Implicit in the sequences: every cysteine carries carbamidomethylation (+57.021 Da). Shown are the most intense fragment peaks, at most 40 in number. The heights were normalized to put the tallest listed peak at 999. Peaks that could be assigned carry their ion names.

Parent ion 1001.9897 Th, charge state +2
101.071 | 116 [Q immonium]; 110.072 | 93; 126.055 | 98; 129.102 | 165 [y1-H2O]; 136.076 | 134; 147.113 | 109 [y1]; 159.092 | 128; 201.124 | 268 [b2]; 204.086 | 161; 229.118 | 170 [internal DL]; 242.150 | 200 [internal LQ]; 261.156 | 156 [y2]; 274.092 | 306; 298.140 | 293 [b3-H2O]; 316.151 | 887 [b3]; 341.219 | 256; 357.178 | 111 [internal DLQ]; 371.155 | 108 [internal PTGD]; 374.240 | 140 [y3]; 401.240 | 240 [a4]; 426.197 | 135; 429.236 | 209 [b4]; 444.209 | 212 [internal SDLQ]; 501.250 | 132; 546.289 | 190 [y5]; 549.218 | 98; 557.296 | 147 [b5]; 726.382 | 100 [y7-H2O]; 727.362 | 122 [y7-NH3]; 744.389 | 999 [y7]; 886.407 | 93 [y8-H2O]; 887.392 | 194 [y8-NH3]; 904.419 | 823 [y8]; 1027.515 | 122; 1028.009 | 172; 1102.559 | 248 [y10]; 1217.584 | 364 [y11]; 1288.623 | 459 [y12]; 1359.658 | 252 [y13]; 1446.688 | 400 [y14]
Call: LSDLQSAADVVCPTGDLNK [confident]
Mods: only the fixed ones | Error: -1.4 ppm | Matched intensity: 81% | Bonds covered: 14 of 18 | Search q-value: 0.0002 | Neutral mass: 2001.965 Da

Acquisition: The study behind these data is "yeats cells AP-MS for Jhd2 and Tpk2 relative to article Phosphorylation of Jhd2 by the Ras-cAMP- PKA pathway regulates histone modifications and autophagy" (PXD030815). Species sampled: Saccharomyces cerevisiae. The study asks how glucose availability, via the Ras-cAMP-PKA pathway, regulates histone H3K4 trimethylation through phosphorylation of the demethylase Jhd2 by the PKA subunit Tpk2. Affinity purification-mass spectrometry of tagged Jhd2 and Tpk2 from yeast was used to find interacting proteins and to map Jhd2 phosphorylation sites (S321, S340). Sample conditions: material: affinity-purified protein complexes from cell lysate; medium: YPD rich medium; time: grown to OD600 1.0; extract: anti-FLAG or IgG bead affinity purification, on-bead trypsin digest. Enzyme: trypsin. Precursors were fragmented using HCD; instrument: Q Exactive HF.